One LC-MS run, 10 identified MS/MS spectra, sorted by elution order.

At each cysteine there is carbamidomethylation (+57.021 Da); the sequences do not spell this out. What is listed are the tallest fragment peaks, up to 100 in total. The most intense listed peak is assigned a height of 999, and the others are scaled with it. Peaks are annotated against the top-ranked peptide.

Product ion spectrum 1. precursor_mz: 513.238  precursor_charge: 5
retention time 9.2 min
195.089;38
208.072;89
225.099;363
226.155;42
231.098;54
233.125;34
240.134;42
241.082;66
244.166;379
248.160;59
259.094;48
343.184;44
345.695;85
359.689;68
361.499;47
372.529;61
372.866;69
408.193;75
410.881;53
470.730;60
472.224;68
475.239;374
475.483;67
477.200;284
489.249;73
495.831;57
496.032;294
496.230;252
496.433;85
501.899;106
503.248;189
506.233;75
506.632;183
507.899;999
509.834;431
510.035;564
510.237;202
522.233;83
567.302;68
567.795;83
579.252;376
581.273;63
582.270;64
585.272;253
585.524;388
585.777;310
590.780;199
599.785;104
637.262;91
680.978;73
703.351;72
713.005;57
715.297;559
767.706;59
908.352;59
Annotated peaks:
225.099,b2
240.134,b6^3
248.160,y2
359.689,b6^2
408.193,y3
410.881,b11^3
477.200,y11^3
495.831,y20^5
503.248,b9^2
509.834,parent-17^5
510.035,parent-17^5 iso1
510.237,parent-17^5 iso2
522.233,y4
567.302,b10^2
637.262,y5
680.978,b17^3
715.297,y11^2
Sequences that fit:
- SHVRTHTGEKPYRCSEDNCTK (0.90)
Formula: C103H164N36O37S2; Bonds covered: 10 of 20; Protein match: Zinc finger protein 143 (ZNF143, P52747)

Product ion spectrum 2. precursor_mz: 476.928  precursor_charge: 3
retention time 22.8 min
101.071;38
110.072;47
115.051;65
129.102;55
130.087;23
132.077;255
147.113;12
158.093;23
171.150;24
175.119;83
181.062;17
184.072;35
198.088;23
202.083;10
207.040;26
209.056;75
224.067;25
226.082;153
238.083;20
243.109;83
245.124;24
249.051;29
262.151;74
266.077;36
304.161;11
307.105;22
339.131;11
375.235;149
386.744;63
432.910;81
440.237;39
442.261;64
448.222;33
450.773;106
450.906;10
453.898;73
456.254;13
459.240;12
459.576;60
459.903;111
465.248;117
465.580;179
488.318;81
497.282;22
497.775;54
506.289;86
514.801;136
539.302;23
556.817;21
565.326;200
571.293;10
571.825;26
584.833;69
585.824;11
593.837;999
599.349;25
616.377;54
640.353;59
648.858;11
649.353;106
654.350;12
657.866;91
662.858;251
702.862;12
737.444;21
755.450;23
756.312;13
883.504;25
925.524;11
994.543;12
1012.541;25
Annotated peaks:
101.071,imm. Q
158.093,y1-17
175.119,y1
226.082,b2-17
243.109,b2
245.124,y2-17
262.151,y2
375.235,y3
386.744,y6^2
442.261,y7-17^2
450.773,y7^2
488.318,y4
506.289,y8-17^2
514.801,y8^2
556.817,y9-17^2
565.326,y9^2
584.833,y10-18^2
593.837,y10^2
599.349,y5-17
616.377,y5
648.858,y11-18^2
649.353,y11-17^2
657.866,y11^2
755.450,y6-17
883.504,y7-17
Sequences that fit:
- NQGTQQRQLLSR (0.99)
Formula: C57H101N23O20; Bonds covered: 11 of 11; Protein match: Zinc finger CCCH domain-containing protein 14 (ZC3H14, Q6PJT7)

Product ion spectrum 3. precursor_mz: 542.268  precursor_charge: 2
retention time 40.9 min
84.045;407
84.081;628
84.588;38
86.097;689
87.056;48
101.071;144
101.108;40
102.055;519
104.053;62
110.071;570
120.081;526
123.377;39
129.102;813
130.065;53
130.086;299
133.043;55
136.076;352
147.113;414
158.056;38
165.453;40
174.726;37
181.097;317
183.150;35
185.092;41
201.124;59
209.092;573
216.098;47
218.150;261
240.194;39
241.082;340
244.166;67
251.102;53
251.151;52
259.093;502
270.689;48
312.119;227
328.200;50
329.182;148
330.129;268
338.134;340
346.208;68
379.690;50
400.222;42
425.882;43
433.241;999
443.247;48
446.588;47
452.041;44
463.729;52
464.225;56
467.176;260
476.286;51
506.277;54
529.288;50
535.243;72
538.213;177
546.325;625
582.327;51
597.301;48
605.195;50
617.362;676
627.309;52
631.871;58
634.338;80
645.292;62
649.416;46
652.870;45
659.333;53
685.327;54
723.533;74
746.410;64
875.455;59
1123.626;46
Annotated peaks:
84.045,a1
84.081,imm. K-17
86.097,imm. L/I
101.071,imm. Q
101.108,imm. K
102.055,imm. E
129.102,y1-18
130.086,y1-17
147.113,y1
181.097,a2
201.124,y2-17
209.092,b2
216.098,SQ internal
218.150,y2
241.082,EE-18 internal
259.093,EE internal
312.119,EEA-18 internal
328.200,y3-18
329.182,y3-17
330.129,EEA internal
338.134,b3
346.208,y3
400.222,ALSQ internal
433.241,y4
467.176,b4
538.213,b5
546.325,y5
617.362,y6
746.410,y7
875.455,y8
Sequences that fit:
- [Gln->pyro-Glu]-QPEEALSQAK (0.99)
Formula: C46H74N12O18; Bonds covered: 8 of 9; Protein match: Histone-lysine N-methyltransferase NSD3 (NSD3, Q9BZ95)

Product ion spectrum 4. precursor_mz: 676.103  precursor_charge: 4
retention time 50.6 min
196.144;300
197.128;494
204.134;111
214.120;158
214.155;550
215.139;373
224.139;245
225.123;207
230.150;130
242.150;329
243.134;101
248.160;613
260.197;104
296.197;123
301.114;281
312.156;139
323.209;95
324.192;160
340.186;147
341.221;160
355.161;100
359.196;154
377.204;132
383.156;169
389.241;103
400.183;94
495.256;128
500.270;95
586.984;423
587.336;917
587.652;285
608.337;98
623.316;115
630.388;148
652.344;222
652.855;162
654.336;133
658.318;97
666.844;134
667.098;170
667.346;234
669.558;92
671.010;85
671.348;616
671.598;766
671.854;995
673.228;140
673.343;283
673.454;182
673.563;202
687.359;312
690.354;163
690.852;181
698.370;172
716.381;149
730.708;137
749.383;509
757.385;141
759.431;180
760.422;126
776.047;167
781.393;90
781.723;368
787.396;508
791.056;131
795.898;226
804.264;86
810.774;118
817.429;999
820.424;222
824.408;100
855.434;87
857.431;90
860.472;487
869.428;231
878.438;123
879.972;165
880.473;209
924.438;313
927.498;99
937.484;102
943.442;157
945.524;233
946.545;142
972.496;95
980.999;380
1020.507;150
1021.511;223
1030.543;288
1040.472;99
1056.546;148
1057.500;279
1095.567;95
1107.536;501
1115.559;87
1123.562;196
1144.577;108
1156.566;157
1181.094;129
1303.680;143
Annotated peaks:
214.120,VN internal
214.155,a2
215.139,IE-28 internal
224.139,b2-18
225.123,b2-17
230.150,y2-18
242.150,b2
243.134,IE internal
248.160,y2
301.114,NGE internal
323.209,b3-18
324.192,b3-17
340.186,EPI internal
341.221,b3
359.196,y3-18
377.204,y3
400.183,VNGE internal
495.256,b5-17
586.984,y15^3
587.336,y5
623.316,b6-18
652.344,y11^2
654.336,y17^3
671.348,parent-18^4
671.598,parent-17^4
671.854,parent-17^4 iso1
687.359,y18^3
690.354,b13-18^2
690.852,b13-18^2 iso1
698.370,y6-18
716.381,y6
749.383,y20^3
787.396,y21^3
795.898,b15-18^2
817.429,y7
820.424,y22^3
869.428,b16-18^2
878.438,b16^2
879.972,y15^2
880.473,y15^2 iso1
924.438,b9-18
937.484,y16^2
945.524,y8
972.496,y17-17^2
980.999,y17^2
1030.543,y18^2
1123.562,y20^2
1303.680,y11
Sequences that fit:
- QLVNGEVSDERVAPNFKTEPIETK isolated at M+1 (0.90)
Formula: C117H190N32O41; Bonds covered: 14 of 23; Protein match: Remodeling and spacing factor 1 (RSF1, Q96T23)

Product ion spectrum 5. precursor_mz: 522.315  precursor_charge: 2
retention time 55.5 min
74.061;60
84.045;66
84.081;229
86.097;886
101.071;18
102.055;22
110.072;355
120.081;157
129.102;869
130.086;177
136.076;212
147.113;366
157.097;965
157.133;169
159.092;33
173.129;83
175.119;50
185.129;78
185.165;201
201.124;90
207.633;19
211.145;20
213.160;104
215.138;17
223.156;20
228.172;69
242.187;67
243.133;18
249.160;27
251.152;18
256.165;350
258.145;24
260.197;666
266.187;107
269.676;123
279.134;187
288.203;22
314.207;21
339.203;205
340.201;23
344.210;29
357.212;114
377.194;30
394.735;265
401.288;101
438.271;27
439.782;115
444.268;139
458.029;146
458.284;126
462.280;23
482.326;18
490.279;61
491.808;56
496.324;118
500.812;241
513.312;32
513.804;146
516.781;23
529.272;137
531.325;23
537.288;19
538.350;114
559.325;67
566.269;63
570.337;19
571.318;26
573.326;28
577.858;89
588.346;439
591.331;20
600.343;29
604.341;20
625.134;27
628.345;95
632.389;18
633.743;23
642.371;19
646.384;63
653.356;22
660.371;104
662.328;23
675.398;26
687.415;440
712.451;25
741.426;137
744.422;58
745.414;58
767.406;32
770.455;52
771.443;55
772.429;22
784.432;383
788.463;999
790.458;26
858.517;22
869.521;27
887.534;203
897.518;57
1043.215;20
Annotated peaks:
74.061,imm. T
84.081,imm. K-17
86.097,imm. L/I
129.102,a1
130.086,y1-17
147.113,y1
157.097,b1
173.129,VT-28 internal
201.124,VT internal
228.172,a2
242.187,y2-18
256.165,b2
258.145,TVG internal
260.197,y2
339.203,b3-18
344.210,y6^2
357.212,b3
394.735,y7^2
438.271,b4-18
444.268,y8^2
513.312,y4-18
513.804,parent-17^2
531.325,y4
570.337,y5-18
571.318,y5-17
588.346,y5
687.415,y6
767.406,b7-17
770.455,y7-18
771.443,y7-17
784.432,b7
788.463,y7
869.521,y8-18
887.534,y8
897.518,b8
Sequences that fit:
- [Carbamyl]-LVTVGRDLK (0.99)
Formula: C45H82N14O14; Bonds covered: 7 of 8; Protein match: Guanine nucleotide-exchange factor SEC12 (PREB, Q9HCU5)

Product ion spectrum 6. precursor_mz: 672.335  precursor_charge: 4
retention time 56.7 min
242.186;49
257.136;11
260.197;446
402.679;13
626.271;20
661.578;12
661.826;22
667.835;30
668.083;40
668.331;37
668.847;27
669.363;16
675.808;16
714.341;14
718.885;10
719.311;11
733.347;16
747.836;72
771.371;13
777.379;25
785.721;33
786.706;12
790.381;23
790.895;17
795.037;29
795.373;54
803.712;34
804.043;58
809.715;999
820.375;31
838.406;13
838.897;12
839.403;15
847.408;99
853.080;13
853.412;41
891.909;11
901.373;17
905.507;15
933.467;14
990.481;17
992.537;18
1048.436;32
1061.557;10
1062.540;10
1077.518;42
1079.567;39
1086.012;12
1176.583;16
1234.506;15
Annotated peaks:
242.186,y2-18
257.136,b2
260.197,y2
402.679,b7^2
626.271,b10^2
667.835,parent-18^4
668.083,parent-17^4
668.331,parent-17^4 iso1
668.847,y13^2
675.808,b11^2
747.836,b13^2
771.371,b21^3
795.373,b14-18^2
809.715,b22^3
838.897,b15-18^2
839.403,b15-18^2 iso1
847.408,b23^3
901.373,b8-17
905.507,y8
933.467,y17-17^2
992.537,y9
1048.436,b9-17
1061.557,y10-18
1062.540,y10-17
1079.567,y10
1234.506,b10-17
Sequences that fit:
- [Carbamyl]-GRSSCGRNFWVSGLSSTTRATDLK (0.99)
Formula: C111H180N38O38S; Bonds covered: 11 of 23; Protein match: Scaffold attachment factor B1 (SAFB, Q15424)

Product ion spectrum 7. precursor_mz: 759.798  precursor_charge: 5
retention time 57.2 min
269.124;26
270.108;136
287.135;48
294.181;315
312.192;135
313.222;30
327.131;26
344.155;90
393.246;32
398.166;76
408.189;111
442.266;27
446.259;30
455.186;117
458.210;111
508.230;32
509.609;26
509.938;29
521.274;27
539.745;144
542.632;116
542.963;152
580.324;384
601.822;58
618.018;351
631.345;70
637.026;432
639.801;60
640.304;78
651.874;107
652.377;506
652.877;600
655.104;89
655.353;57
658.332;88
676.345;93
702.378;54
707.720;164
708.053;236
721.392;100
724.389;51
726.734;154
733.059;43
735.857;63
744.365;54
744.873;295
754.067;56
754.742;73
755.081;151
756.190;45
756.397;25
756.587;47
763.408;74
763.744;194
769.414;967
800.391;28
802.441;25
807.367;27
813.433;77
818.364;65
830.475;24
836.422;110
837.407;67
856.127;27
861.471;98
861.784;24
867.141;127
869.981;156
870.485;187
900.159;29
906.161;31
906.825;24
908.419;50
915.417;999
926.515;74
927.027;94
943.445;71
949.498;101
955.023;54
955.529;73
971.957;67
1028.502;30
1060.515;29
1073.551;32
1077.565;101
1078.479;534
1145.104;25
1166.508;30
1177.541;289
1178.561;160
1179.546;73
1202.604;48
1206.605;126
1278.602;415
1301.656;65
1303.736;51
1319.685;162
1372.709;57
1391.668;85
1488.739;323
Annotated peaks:
270.108,GPD internal
294.181,PLT-18 internal
312.192,PLT internal
327.131,GPDG internal
398.166,PDGQ internal
408.189,y3
458.210,y7^2
508.230,PCHI internal
509.609,b12^3
509.938,b12^3 iso1
521.274,y4
539.745,y8^2
542.632,b13^3
542.963,b13^3 iso1
580.324,b14^3
618.018,b15^3
637.026,b16^3
639.801,y10^2
640.304,y10^2 iso1
658.332,y5
707.720,b18^3
708.053,b18^3 iso1
726.734,b19^3
735.857,y12-18^2
744.873,y12^2
756.190,parent-17^5
756.397,parent-17^5 iso1
769.414,b20^3
800.391,y13-17^2
813.433,b13^2
818.364,y6
837.407,y14^2
861.471,b14-17^2
869.981,b14^2
870.485,b14^2 iso1
906.161,b24^3
915.417,y7
926.515,b15^2
943.445,y16^2
955.023,b16^2
955.529,b16^2 iso1
971.957,y17^2
1028.502,y18^2
1078.479,y8
1145.104,b20-17^2
1177.541,y9
1278.602,y10
1391.668,y11
1488.739,y12
Sequences that fit:
- RRRGETRQWQTAVIIGPDGQPLTVYPCHICTK isolated at M+1 (0.90)
Formula: C164H265N53O47S2; Bonds covered: 17 of 31; Protein match: Zinc finger protein 711 (ZNF711, Q9Y462)

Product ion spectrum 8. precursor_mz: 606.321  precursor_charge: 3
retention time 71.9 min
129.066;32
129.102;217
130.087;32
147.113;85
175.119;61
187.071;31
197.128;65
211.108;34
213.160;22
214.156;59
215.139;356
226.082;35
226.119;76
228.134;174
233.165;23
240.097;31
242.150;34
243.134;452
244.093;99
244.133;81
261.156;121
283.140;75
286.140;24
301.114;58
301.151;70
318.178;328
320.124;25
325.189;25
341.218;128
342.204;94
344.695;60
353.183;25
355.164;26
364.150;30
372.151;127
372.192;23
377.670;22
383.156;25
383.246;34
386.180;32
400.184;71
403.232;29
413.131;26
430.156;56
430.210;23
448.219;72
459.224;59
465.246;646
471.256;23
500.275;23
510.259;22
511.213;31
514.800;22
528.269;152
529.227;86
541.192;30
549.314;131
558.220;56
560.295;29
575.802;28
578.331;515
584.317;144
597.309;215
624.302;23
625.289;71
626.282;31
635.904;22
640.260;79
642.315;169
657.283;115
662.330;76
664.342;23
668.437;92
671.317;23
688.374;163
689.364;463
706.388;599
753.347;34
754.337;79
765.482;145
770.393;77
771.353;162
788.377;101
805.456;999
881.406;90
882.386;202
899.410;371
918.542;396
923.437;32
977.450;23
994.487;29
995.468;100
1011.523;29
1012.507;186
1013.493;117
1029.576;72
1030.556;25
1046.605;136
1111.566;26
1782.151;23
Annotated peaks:
129.102,y1-18
130.087,y1-17
147.113,y1
187.071,GE internal
213.160,IV internal
214.156,QI-28 internal
215.139,a2
226.082,EN-18 internal
228.134,VQ internal
242.150,QI internal
243.134,b2
244.093,EN internal
244.133,y2-17
261.156,y2
286.140,EVG internal
301.114,GEN internal
301.151,y3-17
318.178,y3
341.218,QIV internal
342.204,b3
372.151,NEQ internal
400.184,VGEN internal
403.232,y7^2
430.156,GENE internal
448.219,y4-17
465.246,y4
500.275,a5
510.259,b5-18
528.269,b5
578.331,y5
624.302,b6-18
625.289,b6-17
642.315,b6
689.364,y6-17
706.388,y6
753.347,b7-18
754.337,b7-17
771.353,b7
805.456,y7
881.406,b8-18
882.386,b8-17
899.410,b8
918.542,y8
994.487,b9-18
995.468,b9-17
1012.507,b9
1029.576,y9-17
1046.605,y9
1111.566,b10
Sequences that fit:
- LEVGENEQIVQIFGNK (0.99)
Formula: C80H129N21O27; Bonds covered: 13 of 15; Protein match: AT-rich interactive domain-containing protein 4A (ARID4A, P29374)

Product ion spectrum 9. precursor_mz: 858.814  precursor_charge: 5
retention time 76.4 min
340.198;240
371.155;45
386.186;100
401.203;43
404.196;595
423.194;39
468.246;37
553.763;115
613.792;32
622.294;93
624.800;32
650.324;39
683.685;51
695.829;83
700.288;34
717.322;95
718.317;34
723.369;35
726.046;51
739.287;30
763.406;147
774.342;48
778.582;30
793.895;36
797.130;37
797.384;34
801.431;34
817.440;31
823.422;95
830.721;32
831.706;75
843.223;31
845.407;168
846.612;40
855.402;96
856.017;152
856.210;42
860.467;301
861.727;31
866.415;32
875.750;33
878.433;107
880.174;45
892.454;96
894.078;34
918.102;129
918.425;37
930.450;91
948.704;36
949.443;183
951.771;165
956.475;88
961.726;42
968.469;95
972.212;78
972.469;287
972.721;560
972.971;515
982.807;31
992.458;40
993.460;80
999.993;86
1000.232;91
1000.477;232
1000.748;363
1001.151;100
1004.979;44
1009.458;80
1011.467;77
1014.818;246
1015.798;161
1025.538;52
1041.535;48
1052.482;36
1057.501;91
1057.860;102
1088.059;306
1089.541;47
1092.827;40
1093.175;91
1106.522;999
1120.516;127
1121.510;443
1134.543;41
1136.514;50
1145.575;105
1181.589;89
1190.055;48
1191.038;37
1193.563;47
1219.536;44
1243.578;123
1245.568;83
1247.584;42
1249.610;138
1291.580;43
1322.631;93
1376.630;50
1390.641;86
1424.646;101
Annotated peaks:
340.198,b3-64
371.155,PGTD internal
386.186,b3-18
404.196,b3
423.194,b8^2
468.246,PLEQ internal
553.763,y9^2
613.792,y10-17^2
622.294,y10^2
624.800,b11^2
650.324,y5
683.685,b18^3
695.829,y11^2
763.406,y6
774.342,b7
855.402,parent-17^5
878.433,y7
892.454,b16^2
949.443,y23^3
956.475,b17^2
992.458,b9
1009.458,y8
1014.818,y25^3
1057.501,y26^3
1106.522,y9
1120.516,b10
1121.510,y18^2
1190.055,y19^2
1243.578,y10
1245.568,y20-17^2
1390.641,y11
Sequences that fit:
- M[Oxidation]KQPGTDAFQKPVPLEQHPDYAEYIFHPMDLCTLEK (0.90)
Formula: C193H289N47O58S3; Bonds covered: 17 of 35; Protein match: MYND-type zinc finger-containing chromatin reader ZMYND8 (ZMYND8, Q9ULU4)

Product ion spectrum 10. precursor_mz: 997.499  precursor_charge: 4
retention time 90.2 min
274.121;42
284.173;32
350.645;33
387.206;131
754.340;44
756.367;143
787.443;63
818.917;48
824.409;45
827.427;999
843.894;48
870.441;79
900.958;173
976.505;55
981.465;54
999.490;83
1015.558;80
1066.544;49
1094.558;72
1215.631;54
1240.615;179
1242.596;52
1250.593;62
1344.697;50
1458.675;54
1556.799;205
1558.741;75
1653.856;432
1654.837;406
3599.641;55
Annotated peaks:
274.121,LC internal
284.173,y2
387.206,LCL internal
756.367,b7
787.443,y6
818.917,y14-17^2
827.427,y14^2
843.894,b15^2
900.958,y15^2
981.465,b9-17
1015.558,y8
1094.558,b10-17
1240.615,b11
1344.697,y11
1556.799,y13
1558.741,b14
1653.856,y14
Sequences that fit:
- IGRDGQEIELECGTQLCLLFPPDESIDLYQVIHK isolated at M+1 (0.90)
Formula: C175H277N45O57S2; Bonds covered: 11 of 33; Protein match: YTH domain-containing protein 1 (YTHDC1, Q96MU7)

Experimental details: The analysed material came from Homo sapiens. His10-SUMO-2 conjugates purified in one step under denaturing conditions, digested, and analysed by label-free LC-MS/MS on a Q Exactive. The sample was digested using trypsin. Spectra were acquired by HCD fragmentation.